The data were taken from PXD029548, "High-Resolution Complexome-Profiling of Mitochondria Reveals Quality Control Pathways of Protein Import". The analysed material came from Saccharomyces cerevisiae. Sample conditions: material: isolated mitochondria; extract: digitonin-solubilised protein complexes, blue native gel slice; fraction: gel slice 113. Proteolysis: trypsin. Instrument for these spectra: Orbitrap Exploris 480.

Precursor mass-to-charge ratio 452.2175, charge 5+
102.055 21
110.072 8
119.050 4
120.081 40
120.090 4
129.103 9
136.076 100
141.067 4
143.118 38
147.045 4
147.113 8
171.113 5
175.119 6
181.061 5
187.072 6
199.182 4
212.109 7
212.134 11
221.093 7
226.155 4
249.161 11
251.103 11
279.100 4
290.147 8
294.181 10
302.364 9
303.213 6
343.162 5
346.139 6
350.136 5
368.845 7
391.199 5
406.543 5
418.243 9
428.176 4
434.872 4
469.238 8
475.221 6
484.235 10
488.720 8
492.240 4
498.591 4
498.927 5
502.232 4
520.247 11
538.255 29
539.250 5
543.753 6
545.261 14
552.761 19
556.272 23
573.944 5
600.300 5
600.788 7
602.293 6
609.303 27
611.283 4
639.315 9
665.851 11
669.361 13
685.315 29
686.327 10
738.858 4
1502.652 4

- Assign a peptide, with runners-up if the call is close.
  GIYGEEDYILHYDRDDRK
Chance of being right: 0.99
Not ruled out: none close

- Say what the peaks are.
  102.055 (immonium E); 110.072 (immonium H); 129.103 (y1-H2O); 136.076 (immonium Y); 143.118 (a2); 147.113 (y1); 171.113 (b2); 187.072 (GE internal); 221.093 (YG internal); 251.103 (DY-CO internal); 279.100 (DY internal); 303.213 (y2); 350.136 (YGE internal); 368.845 (y8+++); 391.199 (b4); 406.543 (y9+++); 418.243 (y3); 475.221 (y7-H2O++); 484.235 (y7++); 498.591 (y11+++); 498.927 (y11+++ iso1); 502.232 (b5-H2O); 520.247 (b5); 543.753 (y8-H2O++); 552.761 (y8++); 600.300 (y9-H2O++); 600.788 (y9-NH3++); 609.303 (y9++); 665.851 (y10++); 738.858 (y11-NH3++)

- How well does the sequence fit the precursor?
  We calculate m/z 452.2162, so the error is +2.8 ppm.

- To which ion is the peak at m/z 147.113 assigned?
  It is y1 at m/z 147.113: the last residue (K), charge 1+.